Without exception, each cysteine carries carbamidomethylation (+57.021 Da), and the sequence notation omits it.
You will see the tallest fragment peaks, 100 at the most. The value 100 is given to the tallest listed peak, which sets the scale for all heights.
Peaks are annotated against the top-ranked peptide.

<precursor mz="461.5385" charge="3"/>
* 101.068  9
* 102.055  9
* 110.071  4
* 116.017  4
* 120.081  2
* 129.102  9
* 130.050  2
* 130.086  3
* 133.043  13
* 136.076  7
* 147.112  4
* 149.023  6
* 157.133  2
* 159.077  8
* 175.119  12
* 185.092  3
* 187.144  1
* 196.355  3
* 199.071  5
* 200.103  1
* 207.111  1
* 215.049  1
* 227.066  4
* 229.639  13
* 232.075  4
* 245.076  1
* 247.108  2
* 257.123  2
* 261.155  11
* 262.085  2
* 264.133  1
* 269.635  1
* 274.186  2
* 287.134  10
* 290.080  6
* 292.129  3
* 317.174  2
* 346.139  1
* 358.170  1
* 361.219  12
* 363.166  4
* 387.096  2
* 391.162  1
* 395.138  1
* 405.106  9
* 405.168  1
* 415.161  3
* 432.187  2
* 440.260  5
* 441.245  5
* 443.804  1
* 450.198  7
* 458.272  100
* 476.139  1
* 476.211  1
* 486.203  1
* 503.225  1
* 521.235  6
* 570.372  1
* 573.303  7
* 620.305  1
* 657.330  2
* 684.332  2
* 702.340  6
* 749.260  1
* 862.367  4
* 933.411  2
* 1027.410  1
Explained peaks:
y1 +R: 175.119
y2 +V: 274.186
y3 +S: 361.219
y4 +P: 458.272
y4++: 229.639
y5 +D: 573.303
y6 +E: 702.340
y7 +C: 862.367
y8 +A: 933.411
b2 +SA: 159.077
b3 +Q: 287.134
b4 +Y: 450.198
b5 +A: 521.235
y4-H2O: 440.260
y4-NH3: 441.245
y6-H2O: 684.332
b4-H2O: 432.187
b5-H2O: 503.225
internal PS: 185.092
internal AQ: 200.103
internal ED-H2O: 227.066
internal AC: 232.075
internal ED: 245.076
internal CE-CO: 262.085
internal QY-CO: 264.133
internal CE: 290.080
internal QY: 292.129
internal AQY: 363.166
internal CED-H2O: 387.096
internal YAC: 395.138
internal CED: 405.106
imm. E: 102.055
imm. C(cam): 133.043
imm. Y: 136.076
Peptide call: SAQYACEDPSVR - high
PTMs: only the fixed ones; Formula: C56H87N17O22S; Precursor error: +0.3 ppm; Explained intensity: 74%; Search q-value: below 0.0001; Organism: Sordaria macrospora; Neutral mass: 1381.594 Da

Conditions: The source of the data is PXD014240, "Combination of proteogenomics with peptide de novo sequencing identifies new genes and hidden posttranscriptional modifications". Taxon: Sordaria macrospora. The sample: strain: R19027 (wild type); genotype: wild type; genome: PRJNA391581; material: mycelium; time: 7 days; medium: BMM liquid medium; method: trypsin digestion, pH 8. For digestion, trypsin was used.